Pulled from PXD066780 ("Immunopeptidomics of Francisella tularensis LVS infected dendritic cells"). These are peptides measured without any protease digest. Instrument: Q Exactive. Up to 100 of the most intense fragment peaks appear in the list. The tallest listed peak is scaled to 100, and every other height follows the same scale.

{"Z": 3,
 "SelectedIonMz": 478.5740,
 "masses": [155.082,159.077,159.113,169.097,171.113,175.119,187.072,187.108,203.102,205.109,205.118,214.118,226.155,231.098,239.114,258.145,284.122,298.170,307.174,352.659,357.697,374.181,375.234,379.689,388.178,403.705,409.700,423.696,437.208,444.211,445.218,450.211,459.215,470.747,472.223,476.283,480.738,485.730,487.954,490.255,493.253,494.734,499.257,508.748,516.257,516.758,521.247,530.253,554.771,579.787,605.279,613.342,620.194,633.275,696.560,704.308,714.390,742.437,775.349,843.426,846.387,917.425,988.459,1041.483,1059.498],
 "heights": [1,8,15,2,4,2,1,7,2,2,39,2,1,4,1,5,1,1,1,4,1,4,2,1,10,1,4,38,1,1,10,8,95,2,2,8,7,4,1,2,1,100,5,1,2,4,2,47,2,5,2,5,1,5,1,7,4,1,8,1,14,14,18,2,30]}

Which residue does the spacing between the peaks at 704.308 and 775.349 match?
The peaks are 71.041 apart, matching alanine (A) with residue mass 71.037.

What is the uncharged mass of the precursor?
M = (m/z − 1.00728) × 3 = 1432.700 Da.

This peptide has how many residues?
Its length is 15 residues.

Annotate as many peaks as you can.
205.118 → y2 +SV
231.098 → b2 +TE
633.275 → b5 +QHH
704.308 → b6 +A
352.659 → b6^2
775.349 → b7 +A
388.178 → b7^2
846.387 → b8 +A
423.696 → b8^2
917.425 → b9 +A
459.215 → b9^2
988.459 → b10 +A
494.734 → b10^2
1059.498 → b11 +A
530.253 → b11^2
579.787 → b12^2 +V
187.108 → y2-H2O
258.145 → y3-H2O
450.211 → b9-H2O^2
485.730 → b10-H2O^2
1041.483 → b11-H2O
521.247 → b11-H2O^2
203.102 → a2
605.279 → a5
159.077 → AS internal
171.113 → AV internal
214.118 → AAA internal

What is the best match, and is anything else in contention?
TEQHHAAAAAAVASV
Match confidence: probable

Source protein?
Prostaglandin E2 receptor EP4 subtype (Ptger4, P32240, Mus musculus), residues 250 to 264.

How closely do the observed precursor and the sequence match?
Taking 478.5759 as the calculated m/z, the error equals -4.0 ppm.

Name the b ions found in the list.
b2, b5, b6, b7, b8, b9, b10, b11 and b12.

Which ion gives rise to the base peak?
m/z 494.734 represents b10^2, namely the first 10 residues (TEQHHAAAAA), charge 2+.